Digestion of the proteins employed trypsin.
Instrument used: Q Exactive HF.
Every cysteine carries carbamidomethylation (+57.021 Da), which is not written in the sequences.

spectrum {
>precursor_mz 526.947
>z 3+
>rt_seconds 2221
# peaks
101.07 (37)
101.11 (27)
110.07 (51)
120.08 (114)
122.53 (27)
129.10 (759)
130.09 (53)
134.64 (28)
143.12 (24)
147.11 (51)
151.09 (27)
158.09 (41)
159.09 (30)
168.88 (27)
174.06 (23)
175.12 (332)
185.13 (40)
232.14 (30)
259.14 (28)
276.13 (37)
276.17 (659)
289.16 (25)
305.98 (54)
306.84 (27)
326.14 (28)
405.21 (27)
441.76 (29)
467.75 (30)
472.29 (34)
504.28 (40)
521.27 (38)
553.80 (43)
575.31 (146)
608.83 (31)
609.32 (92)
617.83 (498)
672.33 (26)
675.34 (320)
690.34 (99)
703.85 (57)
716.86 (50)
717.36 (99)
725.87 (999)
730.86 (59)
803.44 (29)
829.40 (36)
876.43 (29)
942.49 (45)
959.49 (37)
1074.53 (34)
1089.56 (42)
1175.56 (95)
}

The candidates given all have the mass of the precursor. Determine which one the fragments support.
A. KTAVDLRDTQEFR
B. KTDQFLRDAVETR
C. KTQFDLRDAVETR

The answer is B. The matched b and y ions number 3 for A, 10 for B and 8 for C.

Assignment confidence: 0.99
Identified fragments:
101.07	imm Q
101.11	a1
120.08	imm F
158.09	y1-NH3
175.12	y1
259.14	y2-NH3
276.13	int. QF
276.17	y2
405.21	y3
504.28	y4
521.27	p-NH3^3
553.80	y9^2
575.31	y5
608.83	y10-H2O^2
609.32	y10-NH3^2
617.83	y10^2
672.33	y6-H2O
675.34	y11^2
690.34	y6
716.86	y12-H2O^2
717.36	y12-NH3^2
725.87	y12^2
1089.56	y9-NH3